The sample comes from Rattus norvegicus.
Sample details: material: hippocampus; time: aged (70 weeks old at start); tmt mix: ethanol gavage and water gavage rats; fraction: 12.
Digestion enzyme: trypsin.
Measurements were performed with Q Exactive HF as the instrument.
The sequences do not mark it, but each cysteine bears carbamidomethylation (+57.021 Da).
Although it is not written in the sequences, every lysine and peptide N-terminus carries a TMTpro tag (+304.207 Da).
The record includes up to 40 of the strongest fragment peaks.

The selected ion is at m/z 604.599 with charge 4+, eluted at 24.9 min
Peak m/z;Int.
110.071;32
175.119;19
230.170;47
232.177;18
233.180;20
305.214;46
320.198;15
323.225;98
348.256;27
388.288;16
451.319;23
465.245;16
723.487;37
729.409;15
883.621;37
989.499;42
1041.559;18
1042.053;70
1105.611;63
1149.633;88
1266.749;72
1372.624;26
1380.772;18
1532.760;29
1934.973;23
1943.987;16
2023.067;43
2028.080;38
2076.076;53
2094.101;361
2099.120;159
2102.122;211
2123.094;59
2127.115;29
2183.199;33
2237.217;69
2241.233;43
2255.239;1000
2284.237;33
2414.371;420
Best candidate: CHKDHMDKK
Match probability: 0.90
Formula: C80[13C]28H179N21[15N]8O27S2 | Calculated mass: 2414.3669 Da | Bond coverage: 4 of 8 | From protein: Rho-associated protein kinase 2 (Rock2, Q62868) | Protein positions: 1300-1308 | Protein's organism: Rattus norvegicus | Precursor neutral mass: 2414.367 Da
Marked peaks:
- 1149.63: b4
- 1266.75: y5
- 305.21: intact tag
- 883.62: y2
- 110.07: immonium H
- 1532.76: b7
- 451.32: y1
- 465.25: b1